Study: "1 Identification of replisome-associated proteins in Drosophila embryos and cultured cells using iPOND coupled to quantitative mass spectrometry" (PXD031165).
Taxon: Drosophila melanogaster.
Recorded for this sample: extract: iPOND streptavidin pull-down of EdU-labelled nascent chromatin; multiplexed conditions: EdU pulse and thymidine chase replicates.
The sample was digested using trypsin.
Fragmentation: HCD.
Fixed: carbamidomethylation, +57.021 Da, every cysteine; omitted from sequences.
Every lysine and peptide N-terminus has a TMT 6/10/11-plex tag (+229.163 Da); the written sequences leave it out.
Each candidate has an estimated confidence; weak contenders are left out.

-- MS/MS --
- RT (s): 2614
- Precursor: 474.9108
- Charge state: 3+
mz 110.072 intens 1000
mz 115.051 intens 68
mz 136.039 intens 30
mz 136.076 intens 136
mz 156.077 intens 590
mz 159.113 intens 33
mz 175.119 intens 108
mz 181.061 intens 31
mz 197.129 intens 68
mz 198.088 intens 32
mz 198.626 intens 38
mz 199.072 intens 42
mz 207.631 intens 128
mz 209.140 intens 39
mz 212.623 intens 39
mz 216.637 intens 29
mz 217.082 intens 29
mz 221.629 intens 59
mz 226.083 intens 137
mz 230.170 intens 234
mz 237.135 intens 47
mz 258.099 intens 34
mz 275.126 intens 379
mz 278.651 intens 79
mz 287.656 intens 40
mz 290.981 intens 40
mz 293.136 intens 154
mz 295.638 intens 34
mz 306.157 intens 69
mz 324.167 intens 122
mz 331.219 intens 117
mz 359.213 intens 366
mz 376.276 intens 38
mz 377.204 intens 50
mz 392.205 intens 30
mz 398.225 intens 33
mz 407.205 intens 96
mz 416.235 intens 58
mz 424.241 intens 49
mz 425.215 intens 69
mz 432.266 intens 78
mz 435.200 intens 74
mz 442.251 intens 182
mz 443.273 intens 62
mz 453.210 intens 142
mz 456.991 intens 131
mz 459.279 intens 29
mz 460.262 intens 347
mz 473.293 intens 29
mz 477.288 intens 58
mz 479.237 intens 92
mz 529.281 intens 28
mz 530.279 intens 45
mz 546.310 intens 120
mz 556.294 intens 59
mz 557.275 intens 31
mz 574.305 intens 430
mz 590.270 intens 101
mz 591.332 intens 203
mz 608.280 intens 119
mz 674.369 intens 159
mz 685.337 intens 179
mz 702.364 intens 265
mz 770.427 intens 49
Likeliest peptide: ETNQLESVHH (confident, 99%)
Elemental formula: C57[13C]4H96N17[15N]O21 | Monoisotopic mass: 1421.7102 Da | Error: +0.3 ppm | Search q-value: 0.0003 | Specificity: one end was not made by the enzyme | Order not fixed by the main ion series: none
Ions assigned: 110.072 (H immonium), 156.077 (y(1)), 199.072 (int. ES-H2O), 209.140 (int. VH-CO), 217.082 (int. ES), 230.170 (whole tag), 237.135 (int. VH), 275.126 (y(2)-H2O), 293.136 (y(2)), 295.638 (y(5)-H2O^2), 306.157 (int. SVH-H2O), 324.167 (int. SVH), 331.219 (a(1)), 359.213 (b(1)), 392.205 (y(3)), 425.215 (y(7)^2), 432.266 (a(2)), 442.251 (b(2)-H2O), 453.210 (int. ESVH), 460.262 (b(2)), 479.237 (y(4)), 546.310 (a(3)), 556.294 (b(3)-H2O), 557.275 (b(3)-NH3), 574.305 (b(3)), 590.270 (y(5)-H2O), 608.280 (y(5)), 674.369 (a(4)), 685.337 (b(4)-NH3), 702.364 (b(4))